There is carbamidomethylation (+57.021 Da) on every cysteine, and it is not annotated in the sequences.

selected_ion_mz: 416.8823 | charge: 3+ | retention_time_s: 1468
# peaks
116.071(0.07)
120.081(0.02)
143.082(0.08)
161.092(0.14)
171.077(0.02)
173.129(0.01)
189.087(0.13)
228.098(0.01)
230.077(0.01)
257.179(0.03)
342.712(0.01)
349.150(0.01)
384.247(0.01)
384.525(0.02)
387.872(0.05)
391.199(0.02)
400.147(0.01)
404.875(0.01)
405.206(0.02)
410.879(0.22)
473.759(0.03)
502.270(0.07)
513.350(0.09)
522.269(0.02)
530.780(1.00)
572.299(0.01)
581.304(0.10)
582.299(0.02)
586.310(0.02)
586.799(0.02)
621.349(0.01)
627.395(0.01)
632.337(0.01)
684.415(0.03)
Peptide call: STGGDFGNPLRK
Reliability: 99%
Modified residues: none
Molecular formula: C53H85N17O18
Calculated mass: 1247.6258 Da
Measured neutral mass: 1247.625 Da
Residues whose order the peaks leave open: D5-F6, P9-K12
Fragment assignments: 120.08 (Imm-F), 161.09 (a2), 171.08 (b2-H2O), 189.09 (b2), 228.10 (b3-H2O), 230.08 (internal GGD), 257.18 (y4++), 342.71 (y6++), 387.87 (y11+++), 400.15 (b5-H2O), 410.88 (p-H2O+++), 473.76 (y8++), 502.27 (y9++), 513.35 (y4), 522.27 (y10-NH3++), 530.78 (y10++), 572.30 (y11-H2O++), 581.30 (y11++), 627.40 (y5), 684.42 (y6)

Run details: The sample: run type: standard. The experiment used HCD for fragmentation. The peptides are synthetic standards.